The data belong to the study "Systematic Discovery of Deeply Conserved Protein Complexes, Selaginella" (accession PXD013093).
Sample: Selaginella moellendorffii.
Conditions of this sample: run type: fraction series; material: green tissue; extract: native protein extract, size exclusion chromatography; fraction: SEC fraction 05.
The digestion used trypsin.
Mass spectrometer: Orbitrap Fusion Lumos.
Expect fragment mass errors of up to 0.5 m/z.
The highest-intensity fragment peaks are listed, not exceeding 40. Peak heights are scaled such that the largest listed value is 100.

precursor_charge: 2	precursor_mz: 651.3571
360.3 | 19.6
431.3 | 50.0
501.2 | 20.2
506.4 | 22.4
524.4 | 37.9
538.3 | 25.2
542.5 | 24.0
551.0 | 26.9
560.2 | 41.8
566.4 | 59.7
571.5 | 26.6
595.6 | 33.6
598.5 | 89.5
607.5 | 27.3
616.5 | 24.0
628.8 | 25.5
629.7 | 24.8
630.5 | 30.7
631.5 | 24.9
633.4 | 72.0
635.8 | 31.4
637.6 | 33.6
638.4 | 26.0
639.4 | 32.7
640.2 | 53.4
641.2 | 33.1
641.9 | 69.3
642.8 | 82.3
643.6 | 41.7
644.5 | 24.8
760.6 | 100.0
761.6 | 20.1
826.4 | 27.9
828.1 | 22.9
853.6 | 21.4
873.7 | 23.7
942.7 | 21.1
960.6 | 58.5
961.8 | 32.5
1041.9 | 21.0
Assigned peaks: y3 (360.3), y4 (431.3), b5-H2O (524.4), b5 (542.5), y5 (560.2), precursor-H2O^2+ (642.8), y7 (760.6), y7 isotope (761.6), b8-H2O (853.6), y8 (873.7), b9 (942.7), y9 (960.6), y9 isotope (961.8)
Best candidate: ELVSILSEAGQR - 99%
Modified residues: none
Molecular formula: C55H96N16O20
Precursor mass error: +0.7 ppm
Share of listed intensity explained: 36%
Bond coverage: 6 of 11
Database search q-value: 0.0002
Order taken from the database: E1-V3, L6-S7, G10-R12